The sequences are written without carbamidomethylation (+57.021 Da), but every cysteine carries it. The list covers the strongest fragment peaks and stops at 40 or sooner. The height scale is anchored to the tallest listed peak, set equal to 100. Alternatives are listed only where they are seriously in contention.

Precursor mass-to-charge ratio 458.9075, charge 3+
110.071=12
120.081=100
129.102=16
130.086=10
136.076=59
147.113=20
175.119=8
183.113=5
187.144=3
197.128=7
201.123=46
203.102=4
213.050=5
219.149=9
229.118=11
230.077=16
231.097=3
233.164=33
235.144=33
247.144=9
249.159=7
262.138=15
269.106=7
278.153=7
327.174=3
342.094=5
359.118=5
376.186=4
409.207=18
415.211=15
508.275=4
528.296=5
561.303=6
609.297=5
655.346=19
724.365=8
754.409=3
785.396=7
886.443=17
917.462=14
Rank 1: FIDLTEQIHMK (secure)
Elemental formula: C62H99N15O18S; Calculated mass: 1373.7013 Da; Matched intensity: 42%; Observed mass: 1373.701 Da
Fragment annotation:
110.071  imm H
120.081  imm F
129.102  y1-H2O
130.086  y1-NH3
147.113  y1
233.164  a2
278.153  y2
376.186  b3
415.211  y3
528.296  y4
785.396  y6
886.443  y7

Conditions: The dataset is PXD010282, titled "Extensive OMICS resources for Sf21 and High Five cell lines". Species in the dataset: Spodoptera frugiperda and Trichoplusia ni. The sample: strain: Sf21; material: cells; extract: tryptic peptides, high pH reversed-phase prefractionated; method: MaxQuant Andromeda peak list, HCD FTMS. Enzyme used for proteolysis: trypsin. The peak lists were processed by MaxQuant, which moves fragments of known charge to their 1+ m/z.